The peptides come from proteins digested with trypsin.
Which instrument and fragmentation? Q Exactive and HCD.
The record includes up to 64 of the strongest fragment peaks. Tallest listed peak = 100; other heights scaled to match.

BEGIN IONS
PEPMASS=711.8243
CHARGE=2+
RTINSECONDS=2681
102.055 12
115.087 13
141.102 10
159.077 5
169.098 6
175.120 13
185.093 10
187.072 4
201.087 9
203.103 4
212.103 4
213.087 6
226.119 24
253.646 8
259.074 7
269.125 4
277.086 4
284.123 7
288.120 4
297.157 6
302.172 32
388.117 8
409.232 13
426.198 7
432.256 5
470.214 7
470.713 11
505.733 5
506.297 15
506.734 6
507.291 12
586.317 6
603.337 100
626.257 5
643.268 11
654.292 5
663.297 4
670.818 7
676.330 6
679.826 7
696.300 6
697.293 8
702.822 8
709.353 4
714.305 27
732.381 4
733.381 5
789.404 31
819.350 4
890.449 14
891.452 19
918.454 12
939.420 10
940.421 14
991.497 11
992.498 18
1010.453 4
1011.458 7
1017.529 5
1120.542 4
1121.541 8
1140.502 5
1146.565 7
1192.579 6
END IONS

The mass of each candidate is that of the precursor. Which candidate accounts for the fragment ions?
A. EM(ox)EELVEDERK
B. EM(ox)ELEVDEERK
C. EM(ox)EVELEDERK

C fits best. Match counts for b and y ions: 5 for A, 5 for B and 7 for C.

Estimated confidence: secure, 99%
Peak labels:
789.404 y6
102.055 a1
918.454 y7
388.117 b3-18
702.822 parent-18^2
259.074 b2-18
679.826 parent-64^2
1146.565 y9
213.087 b2-64
676.330 y5
1017.529 y8
432.256 y3
277.086 b2